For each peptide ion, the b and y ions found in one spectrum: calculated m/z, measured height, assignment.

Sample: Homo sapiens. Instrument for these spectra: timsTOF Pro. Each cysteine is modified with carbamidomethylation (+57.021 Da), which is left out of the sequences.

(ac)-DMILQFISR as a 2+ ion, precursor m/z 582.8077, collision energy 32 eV
375.24 (327) [y3],
402.17 (513) [b3],
515.25 (327) [b4],
650.36 (1000) [y5],
763.45 (804) [y6],
790.38 (447) [b6],
903.46 (513) [b7]

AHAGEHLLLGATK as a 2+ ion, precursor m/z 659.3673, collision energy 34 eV
209.10 (841) [b2],
248.16 (1000) [y2],
280.14 (435) [b3],
376.22 (865) [y4],
466.20 (235) [b5],
489.30 (429) [y5],
602.39 (541) [y6],
603.26 (688) [b6],
716.35 (594) [b7],
829.43 (153) [b8],
852.53 (553) [y8],
942.52 (306) [b9],
999.54 (512) [b10],
1038.59 (347) [y10],
1070.57 (594) [b11],
1109.63 (529) [y11]

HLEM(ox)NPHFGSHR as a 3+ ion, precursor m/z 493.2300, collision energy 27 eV
312.18 (267) [y2],
370.68 (435) [y6 2+],
456.23 (298) [y4],
476.23 (359) [y8 2+],
527.23 (181) [b4],
540.24 (378) [b9 2+],
583.76 (451) [b10 2+],
603.30 (1000) [y5],
614.27 (378) [y10 2+],
641.27 (187) [b5],
670.81 (851) [y11 2+],
738.32 (76) [b6],
740.36 (470) [y6],
837.41 (105) [y7],
875.38 (197) [b7],
951.45 (276) [y8]

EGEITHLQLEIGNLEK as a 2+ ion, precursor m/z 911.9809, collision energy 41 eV
276.16 (871) [y2],
503.28 (683) [y4],
530.25 (1000) [b5],
673.39 (653) [y6],
780.39 (634) [b7],
908.45 (723) [b8],
915.51 (713) [y8],
1043.57 (743) [y9],
1150.57 (337) [b10],
1156.66 (713) [y10],
1394.76 (772) [y12]

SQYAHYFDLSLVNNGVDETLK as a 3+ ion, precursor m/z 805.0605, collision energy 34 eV
361.24 (320) [y3],
379.16 (191) [b3],
450.20 (315) [b4],
563.25 (1000) [b9 2+],
605.31 (42) [y5],
606.77 (361) [b10 2+],
663.31 (398) [b11 2+],
704.38 (324) [y6],
712.85 (415) [b12 2+],
750.32 (311) [b6],
761.40 (274) [y7],
855.40 (523) [b15 2+],
875.45 (548) [y8],
897.39 (220) [b7],
962.45 (187) [b17 2+],
989.49 (415) [y9],
1012.42 (344) [b8],
1077.49 (423) [b19 2+],
1088.56 (403) [y10],
1125.50 (299) [b9],
1212.53 (154) [b10]

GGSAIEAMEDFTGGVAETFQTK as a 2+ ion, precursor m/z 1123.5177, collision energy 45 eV
386.20 (1000) [b5],
586.28 (403) [b7],
624.34 (588) [y5],
717.32 (563) [b8],
753.38 (353) [y6],
824.41 (832) [y7],
846.37 (697) [b9],
923.48 (739) [y8],
980.50 (697) [y9],
1037.53 (219) [y10],
1108.46 (731) [b11],
1529.71 (773) [y14],
1622.70 (462) [b17]

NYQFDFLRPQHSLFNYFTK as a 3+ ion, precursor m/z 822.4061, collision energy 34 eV
248.16 (53) [y2],
278.11 (394) [b2],
406.17 (571) [b3],
553.24 (765) [b4],
558.29 (718) [y4],
691.35 (382) [y11 2+],
769.40 (571) [y12 2+],
815.34 (583) [b6],
819.40 (494) [y6],
825.94 (577) [y13 2+],
897.44 (382) [b14 2+],
899.48 (306) [y14 2+],
932.49 (182) [y7],
956.99 (376) [y15 2+],
1019.52 (188) [y8],
1030.52 (1000) [y16 2+],
1035.99 (535) [b16 2+],
1094.55 (600) [y17 2+],
1160.05 (435) [b18 2+],
1176.08 (418) [y18 2+],
1181.57 (871) [b9],
1381.69 (71) [y11]

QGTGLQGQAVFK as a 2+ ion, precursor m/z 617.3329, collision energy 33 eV
393.25 (963) [y3],
457.24 (331) [b5],
649.37 (1000) [y6],
777.43 (787) [y7],
890.51 (772) [y8],
947.53 (471) [y9]

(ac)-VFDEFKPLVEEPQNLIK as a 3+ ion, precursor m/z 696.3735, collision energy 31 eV
289.15 (958) [b2],
533.22 (487) [b4],
680.29 (899) [b5],
688.34 (924) [b11 2+],
712.44 (571) [y6],
841.48 (950) [y7],
842.47 (639) [y14 2+],
899.98 (1000) [y15 2+],
905.44 (445) [b7],
970.52 (185) [y8],
973.52 (622) [y16 2+],
1069.59 (655) [y9],
1279.73 (681) [y11],
1375.68 (437) [b11]

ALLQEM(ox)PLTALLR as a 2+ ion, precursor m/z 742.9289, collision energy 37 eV
298.21 (659) [b3],
472.32 (542) [y4],
555.31 (369) [b5],
573.37 (508) [y5],
783.51 (1000) [y7],
930.54 (179) [y8],
1013.53 (235) [b9],
1059.59 (536) [y9],
1187.65 (330) [y10],
1300.73 (106) [y11]